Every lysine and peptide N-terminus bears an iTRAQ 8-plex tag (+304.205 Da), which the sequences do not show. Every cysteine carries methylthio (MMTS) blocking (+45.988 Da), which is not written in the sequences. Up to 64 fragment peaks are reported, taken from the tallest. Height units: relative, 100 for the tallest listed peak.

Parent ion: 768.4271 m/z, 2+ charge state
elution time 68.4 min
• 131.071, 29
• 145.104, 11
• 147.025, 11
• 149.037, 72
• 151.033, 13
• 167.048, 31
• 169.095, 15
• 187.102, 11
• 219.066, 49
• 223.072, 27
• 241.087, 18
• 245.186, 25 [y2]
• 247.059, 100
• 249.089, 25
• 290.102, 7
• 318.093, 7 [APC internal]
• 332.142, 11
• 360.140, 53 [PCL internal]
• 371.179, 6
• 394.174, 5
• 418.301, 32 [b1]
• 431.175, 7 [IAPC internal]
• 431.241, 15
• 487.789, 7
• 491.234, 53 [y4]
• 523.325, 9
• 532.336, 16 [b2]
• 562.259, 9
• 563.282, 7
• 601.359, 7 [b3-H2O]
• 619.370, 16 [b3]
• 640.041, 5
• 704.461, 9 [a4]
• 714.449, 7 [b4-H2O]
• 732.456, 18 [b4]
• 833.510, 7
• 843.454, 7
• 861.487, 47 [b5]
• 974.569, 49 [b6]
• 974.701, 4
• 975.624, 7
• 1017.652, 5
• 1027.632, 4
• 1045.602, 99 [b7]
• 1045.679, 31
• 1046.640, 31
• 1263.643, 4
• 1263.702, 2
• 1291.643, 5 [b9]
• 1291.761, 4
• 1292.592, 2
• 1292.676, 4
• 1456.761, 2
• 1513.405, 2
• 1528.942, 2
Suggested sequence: INSIEIAPCLL (prob. 0.99)
Modified residues: only the fixed ones; Chemical formula: C61[13C]7H118N15[15N]O19S2; Theoretical neutral mass: 1534.8406 Da; Share of listed intensity explained: 43%; Backbone bonds with an ion: 8 of 10; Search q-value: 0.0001; Observed mass: 1534.840 Da

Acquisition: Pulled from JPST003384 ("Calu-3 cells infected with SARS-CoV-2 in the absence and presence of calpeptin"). The specimen is from Homo sapiens. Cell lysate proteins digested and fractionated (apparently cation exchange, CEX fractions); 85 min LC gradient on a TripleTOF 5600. The sample: strain: Calu-3; material: cells. The peptides come from proteins digested with trypsin. Measured on TripleTOF 5600.